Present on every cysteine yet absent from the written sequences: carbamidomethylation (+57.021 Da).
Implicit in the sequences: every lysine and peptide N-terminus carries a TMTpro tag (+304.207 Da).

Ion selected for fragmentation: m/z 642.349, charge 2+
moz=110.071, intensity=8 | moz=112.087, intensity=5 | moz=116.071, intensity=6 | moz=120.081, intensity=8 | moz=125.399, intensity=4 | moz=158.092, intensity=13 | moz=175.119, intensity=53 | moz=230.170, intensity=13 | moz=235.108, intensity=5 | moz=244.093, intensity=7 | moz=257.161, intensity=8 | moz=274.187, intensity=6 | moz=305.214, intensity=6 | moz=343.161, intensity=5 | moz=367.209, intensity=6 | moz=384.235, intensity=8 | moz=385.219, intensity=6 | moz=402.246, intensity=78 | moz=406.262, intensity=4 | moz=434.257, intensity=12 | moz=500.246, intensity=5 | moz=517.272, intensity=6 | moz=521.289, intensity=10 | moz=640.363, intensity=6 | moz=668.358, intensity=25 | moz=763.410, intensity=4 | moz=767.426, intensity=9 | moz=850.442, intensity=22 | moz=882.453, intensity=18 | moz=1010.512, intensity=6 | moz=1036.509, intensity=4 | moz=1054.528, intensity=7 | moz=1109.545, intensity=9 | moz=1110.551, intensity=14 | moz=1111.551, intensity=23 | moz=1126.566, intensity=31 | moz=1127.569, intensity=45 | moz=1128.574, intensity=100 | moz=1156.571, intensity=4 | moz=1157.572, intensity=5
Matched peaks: y1 +R = 175.119; y2 +V = 274.187; y3 +Q = 402.246; y4 +D = 517.272; y6 +FV = 763.410; y7 +S = 850.442; b1 +E = 434.257; b2 +S = 521.289; b3 +F = 668.358; b4 +V = 767.426; b5 +D = 882.453; b6 +Q = 1010.512; y1-NH3 = 158.092; y2-NH3 = 257.161; y3-H2O = 384.235; y3-NH3 = 385.219; y4-NH3 = 500.246; a1 = 406.262; a3 = 640.363; SF internal = 235.108; DQ internal = 244.093; VDQ internal = 343.161; immonium R-NH3 = 112.087; immonium F = 120.081; intact tag = 305.214
Assignment: ESFVDQVR (confident)
Cleavages seen: 7 of 7
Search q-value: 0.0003
From protein: Serine/threonine-protein kinase WNK1 (WNK1, Q9H4A3)
Species: Homo sapiens
Neutral mass: 1282.683 Da
Residues the ladder does not order: none

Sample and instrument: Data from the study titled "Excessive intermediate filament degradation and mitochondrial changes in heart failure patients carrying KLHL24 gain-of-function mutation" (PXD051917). Biological source: Homo sapiens. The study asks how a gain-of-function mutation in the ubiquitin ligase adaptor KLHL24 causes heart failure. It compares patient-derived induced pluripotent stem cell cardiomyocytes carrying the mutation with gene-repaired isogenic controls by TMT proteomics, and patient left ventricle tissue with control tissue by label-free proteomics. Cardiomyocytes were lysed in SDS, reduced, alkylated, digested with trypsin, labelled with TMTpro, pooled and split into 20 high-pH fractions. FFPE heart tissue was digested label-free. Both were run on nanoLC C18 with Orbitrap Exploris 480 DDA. The proteins underwent trypsin digestion. Fragment spectra were generated by HCD and measured on Orbitrap Exploris 480.